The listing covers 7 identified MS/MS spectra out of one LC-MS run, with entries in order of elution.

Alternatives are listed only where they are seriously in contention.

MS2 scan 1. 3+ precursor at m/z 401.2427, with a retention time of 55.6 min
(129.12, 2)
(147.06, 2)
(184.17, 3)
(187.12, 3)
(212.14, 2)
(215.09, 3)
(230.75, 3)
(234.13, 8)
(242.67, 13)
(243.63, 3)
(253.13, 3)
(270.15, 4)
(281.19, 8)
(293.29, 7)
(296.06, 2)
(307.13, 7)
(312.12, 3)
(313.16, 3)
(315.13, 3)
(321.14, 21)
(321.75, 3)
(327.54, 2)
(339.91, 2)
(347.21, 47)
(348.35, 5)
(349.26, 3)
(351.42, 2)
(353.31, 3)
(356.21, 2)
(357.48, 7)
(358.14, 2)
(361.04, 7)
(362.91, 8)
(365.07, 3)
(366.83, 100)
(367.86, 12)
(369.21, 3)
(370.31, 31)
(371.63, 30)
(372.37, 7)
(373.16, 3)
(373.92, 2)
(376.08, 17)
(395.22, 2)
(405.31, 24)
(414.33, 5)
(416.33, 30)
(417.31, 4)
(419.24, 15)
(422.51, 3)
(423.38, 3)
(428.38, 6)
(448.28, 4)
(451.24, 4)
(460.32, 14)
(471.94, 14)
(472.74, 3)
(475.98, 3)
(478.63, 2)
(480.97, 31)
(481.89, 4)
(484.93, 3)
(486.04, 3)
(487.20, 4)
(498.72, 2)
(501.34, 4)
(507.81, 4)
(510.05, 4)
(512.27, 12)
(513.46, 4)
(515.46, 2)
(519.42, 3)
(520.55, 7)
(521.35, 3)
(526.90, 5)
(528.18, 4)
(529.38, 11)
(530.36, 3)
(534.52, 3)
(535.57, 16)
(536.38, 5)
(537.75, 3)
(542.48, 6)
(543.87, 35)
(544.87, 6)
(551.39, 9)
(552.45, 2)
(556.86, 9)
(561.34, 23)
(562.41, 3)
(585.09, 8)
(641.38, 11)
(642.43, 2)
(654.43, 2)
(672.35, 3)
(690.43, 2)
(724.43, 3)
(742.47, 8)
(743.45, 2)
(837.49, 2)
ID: IRELETIISK (very strong)
Formula: C53H96N14O17 | Protein match: Transcription elongation factor GreA (greA, Q5ZZL8) | Species: Mesomycoplasma hyopneumoniae | Measured neutral mass: 1200.706 Da | Order taken from the database: I1-R2, E3-L4
Ions assigned:
y1	147.06
y2	234.13
b2	270.15
b5^2+	321.14
y3	347.21
b6-18^2+	362.91
b6^2+	371.63
b7-18^2+	419.24
y4	460.32
b4	512.27
b4 M+1	513.46
y5	561.34
y5 M+1	562.41
b5	641.38
b5 M+1	642.43
y6	690.43
b6	742.47
b6 M+1	743.45

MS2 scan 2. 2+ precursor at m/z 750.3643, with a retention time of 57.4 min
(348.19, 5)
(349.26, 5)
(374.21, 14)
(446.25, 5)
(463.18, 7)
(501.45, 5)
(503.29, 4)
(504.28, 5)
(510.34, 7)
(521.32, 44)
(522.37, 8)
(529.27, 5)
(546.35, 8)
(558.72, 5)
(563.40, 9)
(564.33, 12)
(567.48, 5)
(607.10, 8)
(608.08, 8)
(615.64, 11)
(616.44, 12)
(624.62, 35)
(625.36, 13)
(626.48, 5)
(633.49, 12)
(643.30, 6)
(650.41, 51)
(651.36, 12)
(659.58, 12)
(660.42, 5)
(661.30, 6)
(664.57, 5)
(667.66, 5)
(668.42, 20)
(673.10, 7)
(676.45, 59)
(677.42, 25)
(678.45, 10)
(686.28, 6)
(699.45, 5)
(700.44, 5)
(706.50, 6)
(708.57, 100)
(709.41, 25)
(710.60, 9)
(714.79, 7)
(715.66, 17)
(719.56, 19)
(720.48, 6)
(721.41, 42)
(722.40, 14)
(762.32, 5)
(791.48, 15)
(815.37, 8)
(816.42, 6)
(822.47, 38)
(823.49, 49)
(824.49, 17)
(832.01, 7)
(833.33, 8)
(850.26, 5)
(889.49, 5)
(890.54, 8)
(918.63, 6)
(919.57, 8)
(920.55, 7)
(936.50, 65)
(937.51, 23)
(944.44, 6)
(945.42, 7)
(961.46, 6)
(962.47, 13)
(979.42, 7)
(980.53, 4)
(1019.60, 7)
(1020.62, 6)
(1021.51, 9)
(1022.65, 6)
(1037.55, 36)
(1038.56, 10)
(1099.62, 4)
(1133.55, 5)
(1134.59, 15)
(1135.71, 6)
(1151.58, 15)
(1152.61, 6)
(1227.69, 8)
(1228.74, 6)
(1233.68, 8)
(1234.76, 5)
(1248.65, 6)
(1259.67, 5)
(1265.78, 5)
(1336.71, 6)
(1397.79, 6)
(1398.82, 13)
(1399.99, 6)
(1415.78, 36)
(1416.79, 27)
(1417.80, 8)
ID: FSNNTNTAEFNLK (strong)
Formula: C65H98N18O23 | Protein match: DUF1410 domain-containing protein (mhp447, Q600K8) | Species: Mesomycoplasma hyopneumoniae | Measured neutral mass: 1498.714 Da | Order taken from the database: F1-S2, N11-K13
Ions assigned:
b3	349.26
y3	374.21
b4-17	446.25
b4	463.18
y4-18	503.29
y4-17	504.28
y4	521.32
y4 M+1	522.37
b5-18	546.35
b5	564.33
y11^2+	633.49
y5	650.41
y5 M+1	651.36
b6-17	661.30
y6	721.41
y6 M+1	722.40
b7-17	762.32
y7	822.47
b8-17	833.33
y8-17	919.57
y8	936.50
y8 M+1	937.51
b9-18	961.46
b9-17	962.47
b9	979.42
b9 M+1	980.53
y9-18	1019.60
y9	1037.55
y9 M+1	1038.56
y10-18	1133.55
y10-17	1134.59
y10-17 M+1	1135.71
y10	1151.58
y10 M+1	1152.61
y11-17	1248.65

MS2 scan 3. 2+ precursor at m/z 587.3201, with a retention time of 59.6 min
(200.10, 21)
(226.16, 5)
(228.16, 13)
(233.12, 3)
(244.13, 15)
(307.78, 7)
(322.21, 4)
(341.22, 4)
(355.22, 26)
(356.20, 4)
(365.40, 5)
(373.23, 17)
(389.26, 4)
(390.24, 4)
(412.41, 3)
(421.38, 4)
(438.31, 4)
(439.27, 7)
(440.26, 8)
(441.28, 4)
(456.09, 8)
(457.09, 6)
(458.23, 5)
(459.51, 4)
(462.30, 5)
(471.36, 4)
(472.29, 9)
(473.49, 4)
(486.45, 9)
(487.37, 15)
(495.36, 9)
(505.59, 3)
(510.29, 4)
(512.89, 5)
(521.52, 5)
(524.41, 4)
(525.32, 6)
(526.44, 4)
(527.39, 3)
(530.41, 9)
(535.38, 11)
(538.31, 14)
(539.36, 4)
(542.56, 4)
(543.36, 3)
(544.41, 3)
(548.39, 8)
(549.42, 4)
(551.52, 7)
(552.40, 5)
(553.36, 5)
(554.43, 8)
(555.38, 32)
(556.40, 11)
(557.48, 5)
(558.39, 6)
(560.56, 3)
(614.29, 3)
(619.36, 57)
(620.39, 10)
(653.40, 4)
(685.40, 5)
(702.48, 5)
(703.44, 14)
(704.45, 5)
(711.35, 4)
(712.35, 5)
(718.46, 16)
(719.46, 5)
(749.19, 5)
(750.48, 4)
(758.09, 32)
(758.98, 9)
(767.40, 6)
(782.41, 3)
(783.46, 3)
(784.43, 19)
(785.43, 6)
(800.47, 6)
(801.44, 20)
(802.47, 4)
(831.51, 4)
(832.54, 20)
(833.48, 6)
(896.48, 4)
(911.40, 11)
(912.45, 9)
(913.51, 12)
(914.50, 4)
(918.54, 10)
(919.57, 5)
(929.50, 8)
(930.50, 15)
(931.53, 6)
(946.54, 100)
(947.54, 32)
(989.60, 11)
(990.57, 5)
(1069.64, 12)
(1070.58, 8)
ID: NINNVFVEPK (strong)
Formula: C53H84N14O16 | Protein match: Transmembrane protein (mhp404, Q600Q1) | Species: Mesomycoplasma hyopneumoniae | Measured neutral mass: 1172.626 Da | Order taken from the database: P9-K10
Ions assigned:
a2	200.10
y2-18	226.16
b2	228.16
y2	244.13
y3-18	355.22
y3	373.23
b4-18	438.31
b4-17	439.27
y4	472.29
y9^2+	530.41
b5-17	538.31
b5-17 M+1	539.36
b5	555.38
b5 M+1	556.40
y5	619.36
y5 M+1	620.39
b6-17	685.40
b6	702.48
y6	718.46
y6 M+1	719.46
b7-17	784.43
b7-17 M+1	785.43
b7	801.44
b7 M+1	802.47
y7	832.54
y7 M+1	833.48
b8-17	913.51
b8-17 M+1	914.50
y8-17	929.50
b8	930.50
b8 M+1	931.53
y8	946.54
y8 M+1	947.54

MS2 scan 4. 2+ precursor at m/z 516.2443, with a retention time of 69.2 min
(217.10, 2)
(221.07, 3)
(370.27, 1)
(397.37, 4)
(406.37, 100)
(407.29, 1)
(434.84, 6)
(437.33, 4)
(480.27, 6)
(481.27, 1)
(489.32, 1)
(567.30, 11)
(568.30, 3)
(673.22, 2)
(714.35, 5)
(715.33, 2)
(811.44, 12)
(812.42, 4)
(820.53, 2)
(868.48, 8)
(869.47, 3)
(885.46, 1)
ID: YGPFSGFEK (very strong)
Formula: C50H66N10O14 | Protein match: Ribonucleoside-diphosphate reductase (nrdE, Q601P3) | Species: Mesomycoplasma hyopneumoniae | Measured neutral mass: 1030.474 Da | Order taken from the database: G6-E8
Ions assigned:
b2	221.07
y7-18^2+	397.37
y7^2+	406.37
y8^2+	434.84
a4	437.33
y4	480.27
y4 M+1	481.27
y5	567.30
y5 M+1	568.30
y6	714.35
y6 M+1	715.33
y7	811.44
y7 M+1	812.42
y8	868.48
y8 M+1	869.47
b8	885.46

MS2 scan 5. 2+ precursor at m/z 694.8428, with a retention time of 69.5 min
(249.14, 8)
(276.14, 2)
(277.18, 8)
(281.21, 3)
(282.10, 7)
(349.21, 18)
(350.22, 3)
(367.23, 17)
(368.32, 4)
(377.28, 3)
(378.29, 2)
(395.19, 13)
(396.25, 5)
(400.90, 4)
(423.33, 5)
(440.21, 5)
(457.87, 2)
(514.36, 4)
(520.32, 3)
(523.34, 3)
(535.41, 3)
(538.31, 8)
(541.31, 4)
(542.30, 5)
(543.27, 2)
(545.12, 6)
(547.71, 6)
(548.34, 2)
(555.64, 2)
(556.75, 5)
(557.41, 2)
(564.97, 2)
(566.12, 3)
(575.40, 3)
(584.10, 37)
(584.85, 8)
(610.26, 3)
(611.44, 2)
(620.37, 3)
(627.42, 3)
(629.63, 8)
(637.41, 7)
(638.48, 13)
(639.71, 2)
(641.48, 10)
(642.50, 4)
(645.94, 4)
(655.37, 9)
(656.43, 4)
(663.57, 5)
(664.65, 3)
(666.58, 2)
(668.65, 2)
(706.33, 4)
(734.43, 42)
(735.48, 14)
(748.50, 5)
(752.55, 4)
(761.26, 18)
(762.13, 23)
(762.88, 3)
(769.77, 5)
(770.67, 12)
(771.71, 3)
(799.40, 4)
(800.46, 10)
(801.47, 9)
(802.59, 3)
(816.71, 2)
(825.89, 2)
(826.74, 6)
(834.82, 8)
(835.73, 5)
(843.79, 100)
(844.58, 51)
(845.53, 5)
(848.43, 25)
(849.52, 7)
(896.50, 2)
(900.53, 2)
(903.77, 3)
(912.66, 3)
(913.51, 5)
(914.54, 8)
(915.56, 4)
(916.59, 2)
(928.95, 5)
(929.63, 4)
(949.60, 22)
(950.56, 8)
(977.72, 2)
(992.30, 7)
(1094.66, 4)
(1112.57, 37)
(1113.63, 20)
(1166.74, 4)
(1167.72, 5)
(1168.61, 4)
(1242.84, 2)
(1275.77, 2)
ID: IYYTNPVDFEK (very strong)
Formula: C66H93N13O20 | Protein match: Lipoprotein (mhp170, Q601N2) | Species: Mesomycoplasma hyopneumoniae | Measured neutral mass: 1387.671 Da | Order taken from the database: E10-K11
Ions assigned:
a2	249.14
y2	276.14
b2	277.18
y3	423.33
b3	440.21
y4-18	520.32
b4-18	523.34
y4	538.31
b4	541.31
y5-17	620.37
y10^2+	638.48
b5	655.37
b5 M+1	656.43
y6	734.43
y6 M+1	735.48
b6	752.55
y7	848.43
y7 M+1	849.52
y8	949.60
y8 M+1	950.56
y9-18	1094.66
y9	1112.57

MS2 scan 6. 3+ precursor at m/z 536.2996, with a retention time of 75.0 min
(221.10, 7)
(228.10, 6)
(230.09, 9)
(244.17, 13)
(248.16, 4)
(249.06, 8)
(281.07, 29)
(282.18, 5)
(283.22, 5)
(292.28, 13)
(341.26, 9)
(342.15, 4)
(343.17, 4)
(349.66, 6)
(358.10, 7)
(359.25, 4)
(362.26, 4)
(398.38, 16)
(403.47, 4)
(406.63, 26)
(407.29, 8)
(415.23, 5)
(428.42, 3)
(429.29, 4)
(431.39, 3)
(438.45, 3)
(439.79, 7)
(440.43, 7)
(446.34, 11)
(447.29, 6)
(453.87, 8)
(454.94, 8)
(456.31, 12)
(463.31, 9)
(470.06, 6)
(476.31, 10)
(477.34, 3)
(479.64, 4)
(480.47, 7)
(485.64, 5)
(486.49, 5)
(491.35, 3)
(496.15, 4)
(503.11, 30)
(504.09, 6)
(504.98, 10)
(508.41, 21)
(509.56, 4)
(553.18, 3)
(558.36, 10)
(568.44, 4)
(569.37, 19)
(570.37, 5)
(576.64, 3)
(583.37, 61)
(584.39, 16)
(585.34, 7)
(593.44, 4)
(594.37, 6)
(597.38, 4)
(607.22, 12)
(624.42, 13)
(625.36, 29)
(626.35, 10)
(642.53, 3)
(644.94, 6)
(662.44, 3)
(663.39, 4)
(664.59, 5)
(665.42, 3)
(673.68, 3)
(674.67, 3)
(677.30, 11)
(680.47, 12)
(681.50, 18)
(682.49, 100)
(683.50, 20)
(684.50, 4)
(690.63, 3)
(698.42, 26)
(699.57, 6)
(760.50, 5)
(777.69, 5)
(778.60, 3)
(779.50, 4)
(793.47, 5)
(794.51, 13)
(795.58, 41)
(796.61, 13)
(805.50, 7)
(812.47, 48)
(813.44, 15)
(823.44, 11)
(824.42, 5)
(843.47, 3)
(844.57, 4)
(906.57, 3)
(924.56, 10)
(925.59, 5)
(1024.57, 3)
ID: VQLVELINDPQNPK (very strong)
Formula: C71H119N19O23 | Protein match: Lon protease (lon, Q600B5) | Species: Mesomycoplasma hyopneumoniae | Measured neutral mass: 1605.877 Da | Order taken from the database: V1-Q2, P10-N12, P13-K14
Ions assigned:
b2	228.10
y2	244.17
y5^2+	292.28
b3	341.26
y7^2+	406.63
b4	440.43
b8-18^2+	446.34
y8^2+	463.31
b5	569.37
b5 M+1	570.37
y5	583.37
y6-18	680.47
b6 or b12^2+	682.49
y6	698.42
y6 M+1	699.57
b7	795.58
b7 M+1	796.61
y7	812.47
y7 M+1	813.44
b9	1024.57

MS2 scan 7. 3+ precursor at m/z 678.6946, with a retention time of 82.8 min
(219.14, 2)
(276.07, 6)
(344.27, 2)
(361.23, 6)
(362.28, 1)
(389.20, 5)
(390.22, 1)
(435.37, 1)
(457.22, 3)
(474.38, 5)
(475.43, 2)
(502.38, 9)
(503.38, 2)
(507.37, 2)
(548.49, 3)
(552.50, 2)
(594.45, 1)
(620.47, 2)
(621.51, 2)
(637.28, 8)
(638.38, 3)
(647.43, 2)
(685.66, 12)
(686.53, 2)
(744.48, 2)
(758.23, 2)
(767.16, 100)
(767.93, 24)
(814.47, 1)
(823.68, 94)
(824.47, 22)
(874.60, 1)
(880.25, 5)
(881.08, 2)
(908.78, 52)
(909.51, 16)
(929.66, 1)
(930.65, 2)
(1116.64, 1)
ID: AFGLLYPGVNEELEQARK (strong)
Formula: C92H144N24O28 | Protein match: Uncharacterized protein (mhp493, Q600G2) | Species: Mesomycoplasma hyopneumoniae | Measured neutral mass: 2033.062 Da | Order taken from the database: A1-F2, L5-Y6, P7-V9, N10-E14, Q15-K18
Ions assigned:
b2	219.14
b3	276.07
a4	361.23
b4	389.20
b4 M+1	390.22
y12^3+	457.22
a5	474.38
y4	502.38
y4 M+1	503.38
b6-18	647.43
y12^2+	685.66
y13^2+ or b14^2+	767.16
y14^2+	823.68
y15^2+	880.25
y16^2+	908.78
y9	1116.64

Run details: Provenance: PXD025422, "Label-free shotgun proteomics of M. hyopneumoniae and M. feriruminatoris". Species in the dataset: Mesomycoplasma hyopneumoniae 232 and Mycoplasma feriruminatoris. Experimental condition: strain: 232; material: cells; medium: Hayflick medium without glucose with 0.5% sodium pyruvate; time: 48 h growth. The digesting enzyme was trypsin. Instrument: LTQ Orbitrap Velos (fragmentation by CID). Fragment tolerance: 0.5 m/z.